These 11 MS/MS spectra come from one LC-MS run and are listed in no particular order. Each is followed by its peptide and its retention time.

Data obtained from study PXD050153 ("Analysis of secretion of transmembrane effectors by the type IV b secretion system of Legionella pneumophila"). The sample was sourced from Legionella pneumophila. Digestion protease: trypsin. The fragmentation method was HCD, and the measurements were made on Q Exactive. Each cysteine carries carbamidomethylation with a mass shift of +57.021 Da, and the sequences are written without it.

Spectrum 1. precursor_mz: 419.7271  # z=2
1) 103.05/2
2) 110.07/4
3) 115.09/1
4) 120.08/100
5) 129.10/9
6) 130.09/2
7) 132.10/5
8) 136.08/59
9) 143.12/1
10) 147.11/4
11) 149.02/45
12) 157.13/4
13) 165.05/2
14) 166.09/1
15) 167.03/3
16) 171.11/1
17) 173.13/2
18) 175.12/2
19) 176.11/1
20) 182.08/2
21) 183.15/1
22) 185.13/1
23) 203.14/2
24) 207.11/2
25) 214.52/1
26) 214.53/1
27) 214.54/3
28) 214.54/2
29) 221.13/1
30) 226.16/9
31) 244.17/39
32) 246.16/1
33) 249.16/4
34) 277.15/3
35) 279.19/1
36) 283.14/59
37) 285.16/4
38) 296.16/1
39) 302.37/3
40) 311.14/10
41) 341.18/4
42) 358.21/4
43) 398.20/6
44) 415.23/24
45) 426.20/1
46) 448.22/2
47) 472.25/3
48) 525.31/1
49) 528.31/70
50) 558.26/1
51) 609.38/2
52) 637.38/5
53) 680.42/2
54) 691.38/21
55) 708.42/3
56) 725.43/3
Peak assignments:
147.11	y1 +K
244.17	y2 +P
358.21	y3 +N
415.23	y4 +G
528.31	y5 +I
691.38	y6 +Y
311.14	b2 +FY
129.10	y1-H2O
130.09	y1-NH3
226.16	y2-H2O
341.18	y3-NH3
398.20	y4-NH3
283.14	a2
143.12	IG-CO internal
171.11	IG internal
249.16	YI-CO internal
277.15	YI internal
285.16	IGN internal
448.22	YIGN internal
120.08	Imm-F
136.08	Imm-Y
Peptide candidates:
1. FYIGNPK (high, 99%)
Retention time: 21.6 min

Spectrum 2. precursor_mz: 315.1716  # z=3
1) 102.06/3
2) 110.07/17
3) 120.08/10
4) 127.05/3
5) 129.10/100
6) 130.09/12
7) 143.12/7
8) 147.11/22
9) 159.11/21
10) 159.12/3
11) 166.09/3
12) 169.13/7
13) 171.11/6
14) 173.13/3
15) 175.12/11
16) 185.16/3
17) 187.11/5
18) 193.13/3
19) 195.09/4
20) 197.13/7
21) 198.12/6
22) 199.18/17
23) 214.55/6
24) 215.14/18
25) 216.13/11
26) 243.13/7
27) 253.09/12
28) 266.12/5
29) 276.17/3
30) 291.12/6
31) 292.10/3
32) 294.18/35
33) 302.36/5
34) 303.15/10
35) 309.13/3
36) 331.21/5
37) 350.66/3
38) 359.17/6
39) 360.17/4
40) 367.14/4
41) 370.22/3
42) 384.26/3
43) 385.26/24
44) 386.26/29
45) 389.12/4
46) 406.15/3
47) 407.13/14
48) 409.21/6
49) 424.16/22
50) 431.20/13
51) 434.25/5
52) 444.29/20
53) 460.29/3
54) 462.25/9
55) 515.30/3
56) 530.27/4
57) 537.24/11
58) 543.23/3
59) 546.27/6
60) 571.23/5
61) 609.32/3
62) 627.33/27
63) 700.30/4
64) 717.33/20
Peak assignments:
147.11	y1 +K
294.18	y2 +F
409.21	y3 +D
546.27	y4 +H
717.33	y6 +GN
359.17	y6 2+
129.10	y1-H2O
130.09	y1-NH3
276.17	y2-H2O
700.30	y6-NH3
350.66	y6-NH3 2+
199.18	a2
309.13	GNH internal
367.14	NHD internal
424.16	GNHD internal
110.07	Imm-H
120.08	Imm-F
Peptide candidates:
1. IIGNHDFK (high, 99%)
Retention time: 13.3 min

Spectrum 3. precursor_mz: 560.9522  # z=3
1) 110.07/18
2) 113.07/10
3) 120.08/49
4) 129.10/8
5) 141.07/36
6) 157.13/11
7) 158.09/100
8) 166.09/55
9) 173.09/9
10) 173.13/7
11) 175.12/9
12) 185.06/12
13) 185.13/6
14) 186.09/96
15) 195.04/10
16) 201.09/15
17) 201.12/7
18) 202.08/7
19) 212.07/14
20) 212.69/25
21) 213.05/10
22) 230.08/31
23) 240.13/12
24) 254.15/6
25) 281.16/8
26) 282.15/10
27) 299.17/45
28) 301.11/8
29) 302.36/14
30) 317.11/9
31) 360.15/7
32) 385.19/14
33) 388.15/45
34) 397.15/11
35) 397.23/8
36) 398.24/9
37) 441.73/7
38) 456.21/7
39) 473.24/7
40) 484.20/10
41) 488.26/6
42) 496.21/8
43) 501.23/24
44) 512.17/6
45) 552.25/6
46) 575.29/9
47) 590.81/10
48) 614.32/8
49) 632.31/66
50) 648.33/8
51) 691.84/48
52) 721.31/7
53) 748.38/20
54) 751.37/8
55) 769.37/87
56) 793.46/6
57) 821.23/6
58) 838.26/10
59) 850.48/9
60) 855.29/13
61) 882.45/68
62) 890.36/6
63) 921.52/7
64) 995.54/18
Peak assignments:
175.12	y1 +R
488.26	y4 +AQN
575.29	y5 +S
632.31	y6 +G
769.37	y7 +H
385.19	y7 2+
882.45	y8 +I
441.73	y8 2+
995.54	y9 +I
590.81	y11 2+ +NA
648.33	y12 2+ +D
691.84	y13 2+ +S
748.38	y14 2+ +I
186.09	b2 +NA
299.17	b3 +I
501.23	b5 +SD
281.16	b3-H2O
282.15	b3-NH3
484.20	b5-NH3
158.09	a2
473.24	a5
157.13	AI-CO internal
173.13	IS-CO internal
185.13	AI internal
201.12	IS internal
202.08	DN-CO internal
230.08	DN internal
301.11	DNA internal
317.11	SDN internal
388.15	SDNA internal
110.07	Imm-H
Peptide candidates:
1. NAISDNAIIHGSAQNR (high, 99%)
Retention time: 19.5 min

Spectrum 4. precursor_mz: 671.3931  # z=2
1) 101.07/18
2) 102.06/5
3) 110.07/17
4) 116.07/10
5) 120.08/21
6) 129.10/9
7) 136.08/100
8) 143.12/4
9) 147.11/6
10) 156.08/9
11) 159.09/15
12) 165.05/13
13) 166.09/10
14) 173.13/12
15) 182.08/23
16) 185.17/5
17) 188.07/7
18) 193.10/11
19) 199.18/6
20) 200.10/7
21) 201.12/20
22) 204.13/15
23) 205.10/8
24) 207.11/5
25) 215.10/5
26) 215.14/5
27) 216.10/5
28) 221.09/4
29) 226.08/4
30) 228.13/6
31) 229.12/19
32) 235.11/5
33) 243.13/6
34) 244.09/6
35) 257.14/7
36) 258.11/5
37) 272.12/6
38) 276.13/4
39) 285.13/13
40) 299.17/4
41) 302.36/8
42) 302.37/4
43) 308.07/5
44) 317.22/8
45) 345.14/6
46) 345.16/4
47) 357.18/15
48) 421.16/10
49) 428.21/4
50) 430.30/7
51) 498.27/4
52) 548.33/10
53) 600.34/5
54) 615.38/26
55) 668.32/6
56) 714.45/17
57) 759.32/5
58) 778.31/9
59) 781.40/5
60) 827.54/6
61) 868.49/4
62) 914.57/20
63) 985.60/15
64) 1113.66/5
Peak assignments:
147.11	y1 +K
204.13	y2 +G
317.22	y3 +L
430.30	y4 +L
615.38	y6 +GQ
714.45	y7 +V
827.54	y8 +L
914.57	y9 +S
985.60	y10 +A
1113.66	y11 +Q
229.12	b2 +VE
357.18	b3 +Q
428.21	b4 +A
129.10	y1-H2O
548.33	y11-H2O 2+
201.12	a2
299.17	GQL internal
101.07	Imm-Q
102.06	Imm-E
Peptide candidates:
1. VEQASLVGQLLGK (high, 99%)
Retention time: 40.1 min

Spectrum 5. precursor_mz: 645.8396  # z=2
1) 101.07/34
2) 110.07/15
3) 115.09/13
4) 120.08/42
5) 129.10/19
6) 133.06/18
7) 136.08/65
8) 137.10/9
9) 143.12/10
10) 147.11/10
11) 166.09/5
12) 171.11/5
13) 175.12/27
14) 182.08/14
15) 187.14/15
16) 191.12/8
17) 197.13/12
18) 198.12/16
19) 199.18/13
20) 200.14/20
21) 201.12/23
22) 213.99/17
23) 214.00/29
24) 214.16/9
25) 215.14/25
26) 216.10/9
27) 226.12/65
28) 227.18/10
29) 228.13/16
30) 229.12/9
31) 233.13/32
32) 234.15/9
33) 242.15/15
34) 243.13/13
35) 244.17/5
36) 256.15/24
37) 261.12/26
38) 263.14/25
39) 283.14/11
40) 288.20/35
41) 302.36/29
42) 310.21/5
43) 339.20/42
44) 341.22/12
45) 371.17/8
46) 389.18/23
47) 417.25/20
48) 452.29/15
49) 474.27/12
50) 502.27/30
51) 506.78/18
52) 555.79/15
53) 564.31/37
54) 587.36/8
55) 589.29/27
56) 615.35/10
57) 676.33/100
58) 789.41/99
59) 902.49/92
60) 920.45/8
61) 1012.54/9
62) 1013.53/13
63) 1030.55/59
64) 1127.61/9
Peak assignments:
175.12	y1 +R
288.20	y2 +I
417.25	y3 +E
589.29	y5 +GD
676.33	y6 +S
789.41	y7 +I
902.49	y8 +L
1030.55	y9 +Q
1127.61	y10 +P
564.31	y10 2+
261.12	b2 +YP
389.18	b3 +Q
502.27	b4 +L
615.35	b5 +I
1012.54	y9-H2O
1013.53	y9-NH3
506.78	y9-H2O 2+
555.79	y10-NH3 2+
371.17	b3-H2O
233.13	a2
474.27	a4
587.36	a5
198.12	PQ-CO internal
199.18	LI-CO internal
201.12	IS internal
214.16	QL-CO internal
215.14	EI-CO internal
226.12	PQ internal
227.18	LI internal
242.15	QL internal
243.13	EI internal
339.20	PQL internal
452.29	PQLI internal
101.07	Imm-Q
136.08	Imm-Y
Peptide candidates:
1. YPQLISGDEIR (high, 99%)
Retention time: 30.8 min

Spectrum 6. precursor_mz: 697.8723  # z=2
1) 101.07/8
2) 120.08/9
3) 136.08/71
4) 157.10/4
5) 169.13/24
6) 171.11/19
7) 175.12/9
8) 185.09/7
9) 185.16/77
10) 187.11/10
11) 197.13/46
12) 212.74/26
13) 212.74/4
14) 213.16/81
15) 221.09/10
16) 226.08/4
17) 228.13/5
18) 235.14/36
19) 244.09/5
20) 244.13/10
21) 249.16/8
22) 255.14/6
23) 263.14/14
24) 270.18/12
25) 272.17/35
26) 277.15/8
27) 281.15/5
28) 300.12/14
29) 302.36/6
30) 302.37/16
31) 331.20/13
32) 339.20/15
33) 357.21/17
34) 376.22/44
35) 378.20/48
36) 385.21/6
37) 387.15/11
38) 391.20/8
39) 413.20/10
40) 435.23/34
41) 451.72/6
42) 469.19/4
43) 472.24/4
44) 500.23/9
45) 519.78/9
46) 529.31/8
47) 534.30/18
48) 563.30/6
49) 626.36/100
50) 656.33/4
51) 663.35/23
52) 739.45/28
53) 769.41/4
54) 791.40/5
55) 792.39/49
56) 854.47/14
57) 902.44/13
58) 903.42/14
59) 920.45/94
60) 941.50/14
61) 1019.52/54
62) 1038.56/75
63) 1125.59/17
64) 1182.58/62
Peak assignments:
175.12	y1 +R
272.17	y2 +P
435.23	y3 +Y
534.30	y4 +V
663.35	y5 +E
792.39	y6 +E
920.45	y7 +Q
1019.52	y8 +V
1182.58	y9 +Y
213.16	b2 +VL
376.22	b3 +Y
255.14	y2-NH3
902.44	y7-H2O
903.42	y7-NH3
451.72	y7-H2O 2+
185.16	a2
228.13	VQ internal
235.14	YV-CO internal
249.16	LY-CO internal
263.14	YV internal
277.15	LY internal
387.15	QEE internal
391.20	YVQ internal
101.07	Imm-Q
136.08	Imm-Y
Peptide candidates:
1. VLYVQEEVYPR (high, 99%)
Retention time: 29.7 min

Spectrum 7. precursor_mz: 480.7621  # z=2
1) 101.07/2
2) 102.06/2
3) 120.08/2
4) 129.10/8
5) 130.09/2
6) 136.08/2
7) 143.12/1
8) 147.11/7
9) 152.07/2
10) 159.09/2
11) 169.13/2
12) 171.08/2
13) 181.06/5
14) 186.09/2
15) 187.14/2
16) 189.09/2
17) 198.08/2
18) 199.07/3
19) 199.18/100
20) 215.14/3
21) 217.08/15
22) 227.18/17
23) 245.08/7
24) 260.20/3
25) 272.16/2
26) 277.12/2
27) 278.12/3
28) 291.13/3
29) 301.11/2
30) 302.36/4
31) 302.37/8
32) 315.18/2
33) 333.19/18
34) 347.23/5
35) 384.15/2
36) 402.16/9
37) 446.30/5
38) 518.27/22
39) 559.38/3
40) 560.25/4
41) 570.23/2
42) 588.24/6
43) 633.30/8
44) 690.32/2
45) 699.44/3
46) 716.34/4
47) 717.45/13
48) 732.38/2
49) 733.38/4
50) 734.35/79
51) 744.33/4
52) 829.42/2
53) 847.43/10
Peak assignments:
147.11	y1 +K
333.19	y2 +W
518.27	y4 +GQ
633.30	y5 +D
734.35	y6 +T
847.43	y7 +I
227.18	b2 +LI
129.10	y1-H2O
130.09	y1-NH3
315.18	y2-H2O
716.34	y6-H2O
829.42	y7-H2O
199.18	a2
186.09	GQ internal
187.14	IT-CO internal
189.09	TD-CO internal
199.07	TD-H2O internal
215.14	IT internal
217.08	TD internal
301.11	DGQ internal
402.16	TDGQ internal
101.07	Imm-Q
159.09	Imm-W
Peptide candidates:
1. LITDGQWK (high, 99%)
Retention time: 24.1 min

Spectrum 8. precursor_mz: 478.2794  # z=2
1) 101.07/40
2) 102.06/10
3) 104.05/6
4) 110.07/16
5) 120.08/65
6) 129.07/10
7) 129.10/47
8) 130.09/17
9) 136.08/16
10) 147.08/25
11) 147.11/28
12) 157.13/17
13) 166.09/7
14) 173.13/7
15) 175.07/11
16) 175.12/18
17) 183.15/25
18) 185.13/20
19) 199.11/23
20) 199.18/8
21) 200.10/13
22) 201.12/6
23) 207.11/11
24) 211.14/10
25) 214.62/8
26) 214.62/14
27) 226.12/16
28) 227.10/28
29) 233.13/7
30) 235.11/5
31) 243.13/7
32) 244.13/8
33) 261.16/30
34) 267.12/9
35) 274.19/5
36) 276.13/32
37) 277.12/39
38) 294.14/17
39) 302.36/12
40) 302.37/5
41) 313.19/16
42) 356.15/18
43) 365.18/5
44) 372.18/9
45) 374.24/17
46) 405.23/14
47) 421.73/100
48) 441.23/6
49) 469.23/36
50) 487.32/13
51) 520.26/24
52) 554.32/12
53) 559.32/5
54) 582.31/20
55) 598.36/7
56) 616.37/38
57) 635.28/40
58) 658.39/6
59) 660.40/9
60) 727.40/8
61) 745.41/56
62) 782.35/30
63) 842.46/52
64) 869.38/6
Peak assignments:
147.11	y1 +K
261.16	y2 +N
374.24	y3 +I
487.32	y4 +L
616.37	y5 +E
745.41	y6 +E
842.46	y7 +P
421.73	y7 2+
211.14	b2 +LP
469.23	b4 +EE
582.31	b5 +L
129.10	y1-H2O
130.09	y1-NH3
244.13	y2-NH3
598.36	y5-H2O
727.40	y6-H2O
183.15	a2
441.23	a4
554.32	a5
356.15	PEE internal
372.18	EEL internal
102.06	Imm-E
Peptide candidates:
1. LPEELINK (high, 99%)
Retention time: 23.1 min

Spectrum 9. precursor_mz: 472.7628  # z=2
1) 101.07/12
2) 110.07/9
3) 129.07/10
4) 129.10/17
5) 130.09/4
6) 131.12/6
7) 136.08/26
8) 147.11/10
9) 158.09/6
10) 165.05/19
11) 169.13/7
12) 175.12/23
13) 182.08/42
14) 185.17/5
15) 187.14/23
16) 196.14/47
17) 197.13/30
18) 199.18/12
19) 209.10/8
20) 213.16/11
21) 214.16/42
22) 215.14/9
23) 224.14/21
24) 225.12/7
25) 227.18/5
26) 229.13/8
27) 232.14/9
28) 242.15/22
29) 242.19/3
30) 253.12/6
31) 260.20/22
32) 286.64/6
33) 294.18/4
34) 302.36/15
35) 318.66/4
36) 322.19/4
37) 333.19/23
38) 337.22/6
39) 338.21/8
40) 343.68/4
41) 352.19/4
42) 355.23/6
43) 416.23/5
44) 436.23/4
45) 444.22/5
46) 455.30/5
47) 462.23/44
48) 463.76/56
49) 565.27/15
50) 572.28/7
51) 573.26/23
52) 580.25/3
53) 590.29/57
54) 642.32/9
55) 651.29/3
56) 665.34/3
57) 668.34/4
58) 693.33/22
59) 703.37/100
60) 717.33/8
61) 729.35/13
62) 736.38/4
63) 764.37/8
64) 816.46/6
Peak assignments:
175.12	y1 +R
232.14	y2 +G
333.19	y3 +T
462.23	y4 +E
590.29	y5 +Q
703.37	y6 +L
352.19	y6 2+
816.46	y7 +I
242.15	b2 +QI
355.23	b3 +L
158.09	y1-NH3
444.22	y4-H2O
572.28	y5-H2O
573.26	y5-NH3
286.64	y5-H2O 2+
343.68	y6-NH3 2+
224.14	b2-H2O
225.12	b2-NH3
337.22	b3-H2O
338.21	b3-NH3
101.07	a1
214.16	a2
463.76	p-H2O 2+
199.18	IL-CO internal
227.18	IL internal
Peptide candidates:
1. QILQETGR (high, 99%)
Retention time: 13.7 min

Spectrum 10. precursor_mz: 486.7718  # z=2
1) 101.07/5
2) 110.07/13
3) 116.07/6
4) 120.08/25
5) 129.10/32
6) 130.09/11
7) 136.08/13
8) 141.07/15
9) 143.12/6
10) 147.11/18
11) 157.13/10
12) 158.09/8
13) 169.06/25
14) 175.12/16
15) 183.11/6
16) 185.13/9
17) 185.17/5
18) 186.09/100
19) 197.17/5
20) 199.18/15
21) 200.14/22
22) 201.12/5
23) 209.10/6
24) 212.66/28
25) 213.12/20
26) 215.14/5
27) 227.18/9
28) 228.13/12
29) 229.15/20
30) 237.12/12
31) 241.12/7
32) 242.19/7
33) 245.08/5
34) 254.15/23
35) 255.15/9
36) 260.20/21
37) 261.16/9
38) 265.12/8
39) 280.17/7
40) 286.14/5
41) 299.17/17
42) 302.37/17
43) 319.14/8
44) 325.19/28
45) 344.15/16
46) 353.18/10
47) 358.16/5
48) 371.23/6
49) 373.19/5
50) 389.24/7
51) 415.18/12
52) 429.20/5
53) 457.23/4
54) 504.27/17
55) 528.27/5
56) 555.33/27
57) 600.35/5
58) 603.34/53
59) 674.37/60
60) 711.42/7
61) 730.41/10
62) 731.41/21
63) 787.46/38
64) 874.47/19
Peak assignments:
147.11	y1 +K
260.20	y2 +I
389.24	y3 +E
504.27	y4 +D
603.34	y5 +V
674.37	y6 +A
787.46	y7 +L
186.09	b2 +AN
299.17	b3 +L
129.10	y1-H2O
130.09	y1-NH3
242.19	y2-H2O
371.23	y3-H2O
169.06	b2-NH3
353.18	b4-NH3
158.09	a2
286.14	AVD internal
344.15	VDE internal
358.16	DEI internal
415.18	AVDE internal
457.23	VDEI internal
Peptide candidates:
1. ANLAVDEIK (high, 99%)
Retention time: 21.9 min

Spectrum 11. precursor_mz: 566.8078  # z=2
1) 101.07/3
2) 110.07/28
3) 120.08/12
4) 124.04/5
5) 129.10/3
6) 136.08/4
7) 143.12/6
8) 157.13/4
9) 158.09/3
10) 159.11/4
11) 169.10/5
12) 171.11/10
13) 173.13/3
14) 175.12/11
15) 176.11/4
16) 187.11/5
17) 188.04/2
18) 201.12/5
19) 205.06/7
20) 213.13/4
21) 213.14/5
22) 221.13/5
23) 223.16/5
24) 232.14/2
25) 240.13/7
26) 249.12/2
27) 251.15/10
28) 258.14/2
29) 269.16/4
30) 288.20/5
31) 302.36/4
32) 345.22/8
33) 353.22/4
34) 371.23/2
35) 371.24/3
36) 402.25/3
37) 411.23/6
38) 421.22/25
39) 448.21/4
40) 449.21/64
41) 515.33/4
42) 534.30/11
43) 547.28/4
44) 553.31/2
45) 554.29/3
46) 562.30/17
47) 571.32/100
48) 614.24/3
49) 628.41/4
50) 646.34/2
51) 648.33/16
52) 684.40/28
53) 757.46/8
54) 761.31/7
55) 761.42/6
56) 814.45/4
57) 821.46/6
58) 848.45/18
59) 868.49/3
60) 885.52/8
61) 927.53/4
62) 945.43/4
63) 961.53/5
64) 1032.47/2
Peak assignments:
175.12	y1 +R
288.20	y2 +L
345.22	y3 +G
571.32	y5 +PE
684.40	y6 +L
821.46	y7 +H
411.23	y7 2+
449.21	b4
562.30	b5 +L
158.09	y1-NH3
553.31	y5-H2O
554.29	y5-NH3
421.22	a4
534.30	a5
143.12	GL-CO internal
171.11	GL internal
173.13	SI-CO internal
201.12	SI internal
223.16	IH-CO internal
251.15	IH internal
101.07	Imm-Q
110.07	Imm-H
Peptide candidates:
1. [-17.0265]-QSIHLPEGLR (high, 99%)
Retention time: 32.8 min